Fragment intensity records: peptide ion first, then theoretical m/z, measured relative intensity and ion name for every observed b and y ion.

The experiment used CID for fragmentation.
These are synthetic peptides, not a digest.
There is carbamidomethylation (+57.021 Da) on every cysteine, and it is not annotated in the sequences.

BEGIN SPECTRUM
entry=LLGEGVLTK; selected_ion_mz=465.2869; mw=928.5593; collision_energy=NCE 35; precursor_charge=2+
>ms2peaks
    147.113 (2) = y1
    227.175 (27) = b2
    248.160 (1) = y2
    284.197 (1) = b3
    361.245 (2) = y3
    408.745 (2) = y8++
    413.239 (4) = b4
    517.334 (6) = y5
    569.329 (2) = b6
    646.377 (3) = y6
    682.413 (1) = b7
    703.398 (100) = y7
    783.461 (2) = b8
    816.483 (5) = y8
END SPECTRUM

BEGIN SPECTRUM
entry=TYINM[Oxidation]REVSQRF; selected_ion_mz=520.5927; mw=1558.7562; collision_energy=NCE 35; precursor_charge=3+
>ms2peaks
    265.118 (17) = b2
    378.202 (2) = b3
    461.249 (3) = y7++
    462.716 (4) = b7++
    492.245 (1) = b4
    512.250 (5) = b8++
    534.766 (2) = y8++
    537.278 (8) = y4
    591.788 (48) = y9++
    636.346 (3) = y5
    639.281 (4) = b5
    648.330 (100) = y10++
    729.862 (5) = y11++
END SPECTRUM

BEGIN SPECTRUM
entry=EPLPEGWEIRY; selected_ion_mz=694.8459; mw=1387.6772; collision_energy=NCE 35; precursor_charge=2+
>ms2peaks
    227.103 (4) = b2
    338.182 (22) = y2
    340.187 (5) = b3
    451.266 (15) = y3
    525.256 (100) = y8++
    580.309 (35) = y4
    581.798 (22) = y9++
    766.388 (7) = y5
    823.410 (28) = y6
    938.425 (1) = b8
    952.452 (4) = y7
    1049.505 (20) = y8
END SPECTRUM

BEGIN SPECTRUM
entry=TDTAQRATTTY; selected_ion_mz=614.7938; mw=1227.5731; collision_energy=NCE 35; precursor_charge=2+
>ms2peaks
    182.081 (7) = y1
    217.082 (5) = b2
    283.129 (38) = y2
    318.130 (3) = b3
    384.177 (25) = y3
    389.167 (3) = b4
    423.209 (3) = b8++
    456.233 (5) = y8++
    473.733 (7) = b9++
    485.224 (13) = y4
    506.757 (100) = y9++
    517.225 (5) = b5
    524.257 (43) = b10++
    556.261 (7) = y5
    673.326 (15) = b6
    712.362 (17) = y6
    744.363 (28) = b7
    840.421 (15) = y7
    845.411 (65) = b8
    911.458 (10) = y8
    946.459 (52) = b9
    1012.506 (12) = y9
    1047.506 (10) = b10
END SPECTRUM

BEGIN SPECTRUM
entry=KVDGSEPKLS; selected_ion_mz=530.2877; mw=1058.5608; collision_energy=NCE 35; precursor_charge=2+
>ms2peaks
    219.134 (12) = y2
    228.171 (5) = b2
    343.198 (15) = b3
    347.229 (2) = y3
    400.219 (2) = b4
    421.224 (7) = b8++
    444.282 (42) = y4
    466.240 (4) = y9++
    477.766 (100) = b9++
    487.251 (8) = b5
    573.324 (3) = y5
    616.294 (48) = b6
    660.356 (2) = y6
    713.346 (6) = b7
    717.378 (21) = y7
    832.405 (29) = y8
    841.441 (55) = b8
    931.473 (19) = y9
END SPECTRUM

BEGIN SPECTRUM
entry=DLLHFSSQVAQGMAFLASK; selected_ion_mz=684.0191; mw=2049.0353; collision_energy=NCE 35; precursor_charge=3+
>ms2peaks
    234.145 (12) = y2
    305.182 (12) = y3
    384.210 (1) = y7++
    400.701 (1) = b7++
    418.266 (14) = y4
    464.730 (10) = b8++
    476.750 (18) = y9++
    479.261 (2) = b4
    512.268 (21) = y10++
    514.264 (68) = b9++
    549.783 (60) = b10++
    561.802 (8) = y11++
    565.334 (36) = y5
    613.812 (67) = b11++
    625.832 (3) = y12++
    626.330 (3) = b5
    636.372 (31) = y6
    642.323 (61) = b12++
    669.348 (5) = y13++
    707.843 (17) = b13++
    713.362 (4) = b6
    743.361 (42) = b14++
    767.412 (27) = y7
    786.398 (1) = y15++
    800.394 (2) = b7
    816.896 (27) = b15++
    824.433 (100) = y8
    854.927 (2) = y16++
    873.438 (67) = b16++
    908.956 (60) = b17++
    911.469 (4) = y17++
    928.452 (20) = b8
    952.492 (68) = y9
    1023.529 (18) = y10
    1027.521 (27) = b9
    1098.558 (14) = b10
    1122.598 (3) = y11
END SPECTRUM

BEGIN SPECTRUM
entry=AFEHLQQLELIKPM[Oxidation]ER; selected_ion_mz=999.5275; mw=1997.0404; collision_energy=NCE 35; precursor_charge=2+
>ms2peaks
    484.253 (10) = b8++
    485.214 (4) = b4
    548.250 (12) = y4
    598.298 (6) = b5
    676.345 (11) = y5
    700.882 (1) = y11++
    725.906 (6) = b12++
    726.357 (4) = b6
    757.424 (4) = y12++
    774.433 (2) = b13++
    789.429 (5) = y6
    825.953 (4) = y13++
    854.416 (7) = b7
    890.475 (3) = y14++
    902.513 (6) = y7
    964.009 (11) = y15++
    967.500 (100) = b8
    1031.555 (3) = y8
    1096.542 (9) = b9
    1144.639 (5) = y9
    1209.626 (13) = b10
    1272.698 (4) = y10
    1322.710 (24) = b11
    1400.757 (4) = y11
    1450.805 (10) = b12
    1547.858 (1) = b13
END SPECTRUM

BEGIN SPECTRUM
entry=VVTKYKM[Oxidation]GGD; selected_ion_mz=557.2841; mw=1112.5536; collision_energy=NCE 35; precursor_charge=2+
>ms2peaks
    199.144 (10) = b2
    300.192 (5) = b3
    395.123 (7) = y4
    407.692 (5) = y7++
    428.287 (2) = b4
    458.216 (100) = y8++
    462.255 (5) = b8++
    490.765 (5) = b9++
    507.750 (19) = y9++
    523.218 (12) = y5
    591.350 (10) = b5
    686.281 (43) = y6
    719.445 (10) = b6
    814.376 (14) = y7
    866.480 (2) = b7
    915.424 (48) = y8
END SPECTRUM

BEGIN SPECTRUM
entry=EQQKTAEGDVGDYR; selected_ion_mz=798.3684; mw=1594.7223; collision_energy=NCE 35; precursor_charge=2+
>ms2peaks
    258.108 (1) = b2
    338.182 (100) = y2
    386.167 (2) = b3
    453.209 (2) = y3
    510.231 (11) = y4
    514.262 (2) = b4
    605.789 (7) = y11++
    609.299 (59) = y5
    615.310 (4) = b5
    669.818 (10) = y12++
    686.347 (4) = b6
    724.326 (12) = y6
    733.847 (5) = y13++
    781.348 (59) = y7
    815.389 (7) = b7
    872.411 (2) = b8
    910.390 (25) = y8
    981.427 (38) = y9
    987.438 (26) = b9
    1082.475 (65) = y10
    1086.506 (4) = b10
    1210.570 (13) = y11
    1258.555 (67) = b12
    1338.628 (4) = y12
END SPECTRUM

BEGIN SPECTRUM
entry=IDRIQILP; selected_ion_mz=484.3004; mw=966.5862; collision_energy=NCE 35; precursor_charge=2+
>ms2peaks
    229.118 (24) = b2
    313.685 (8) = b5++
    342.239 (29) = y3
    370.245 (88) = y6++
    385.219 (100) = b3
    426.769 (2) = b7++
    427.758 (4) = y7++
    470.297 (46) = y4
    498.303 (75) = b4
    583.381 (65) = y5
    626.362 (68) = b5
    739.446 (36) = b6
    852.530 (2) = b7
    854.509 (14) = y7
END SPECTRUM

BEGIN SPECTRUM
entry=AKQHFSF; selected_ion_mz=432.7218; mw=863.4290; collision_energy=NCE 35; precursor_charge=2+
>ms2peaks
    166.086 (41) = y1
    200.139 (19) = b2
    253.118 (53) = y2
    306.666 (11) = b5++
    328.198 (13) = b3
    333.156 (2) = y5++
    350.182 (100) = b6++
    397.203 (30) = y6++
    400.187 (36) = y3
    465.257 (64) = b4
    537.246 (16) = y4
    612.325 (50) = b5
    665.304 (32) = y5
    699.357 (36) = b6
    793.399 (2) = y6
END SPECTRUM